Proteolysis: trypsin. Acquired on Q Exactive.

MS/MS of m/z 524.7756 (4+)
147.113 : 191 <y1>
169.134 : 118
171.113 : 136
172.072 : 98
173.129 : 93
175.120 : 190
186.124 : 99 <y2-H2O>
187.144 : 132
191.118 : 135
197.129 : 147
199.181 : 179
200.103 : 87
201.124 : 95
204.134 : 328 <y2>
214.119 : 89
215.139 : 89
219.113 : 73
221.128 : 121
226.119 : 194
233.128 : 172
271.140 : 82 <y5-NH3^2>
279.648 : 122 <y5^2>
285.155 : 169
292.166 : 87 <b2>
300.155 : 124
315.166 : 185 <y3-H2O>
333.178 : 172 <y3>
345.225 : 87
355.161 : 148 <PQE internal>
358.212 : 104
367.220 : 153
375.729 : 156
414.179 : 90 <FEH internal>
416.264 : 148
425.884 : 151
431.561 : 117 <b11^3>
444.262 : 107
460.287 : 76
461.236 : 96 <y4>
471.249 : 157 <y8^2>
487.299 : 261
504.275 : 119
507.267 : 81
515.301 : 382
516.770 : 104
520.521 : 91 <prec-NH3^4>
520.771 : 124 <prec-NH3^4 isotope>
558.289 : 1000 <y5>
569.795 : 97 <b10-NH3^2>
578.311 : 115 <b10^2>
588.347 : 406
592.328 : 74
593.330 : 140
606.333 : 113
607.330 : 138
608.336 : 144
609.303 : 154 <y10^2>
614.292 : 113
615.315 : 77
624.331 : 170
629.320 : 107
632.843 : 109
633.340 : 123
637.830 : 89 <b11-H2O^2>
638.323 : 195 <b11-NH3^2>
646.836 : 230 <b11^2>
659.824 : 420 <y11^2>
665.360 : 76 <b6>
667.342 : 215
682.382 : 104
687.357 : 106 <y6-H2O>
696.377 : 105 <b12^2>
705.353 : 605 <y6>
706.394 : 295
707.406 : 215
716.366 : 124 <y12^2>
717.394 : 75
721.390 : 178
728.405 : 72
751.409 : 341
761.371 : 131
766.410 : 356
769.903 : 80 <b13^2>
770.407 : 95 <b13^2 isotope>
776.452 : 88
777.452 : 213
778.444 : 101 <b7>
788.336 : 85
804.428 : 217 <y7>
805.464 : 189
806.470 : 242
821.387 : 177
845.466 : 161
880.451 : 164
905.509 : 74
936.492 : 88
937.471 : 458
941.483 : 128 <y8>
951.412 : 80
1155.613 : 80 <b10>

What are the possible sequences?
- KYKSGTLTFEHVFPQEGK (0.99)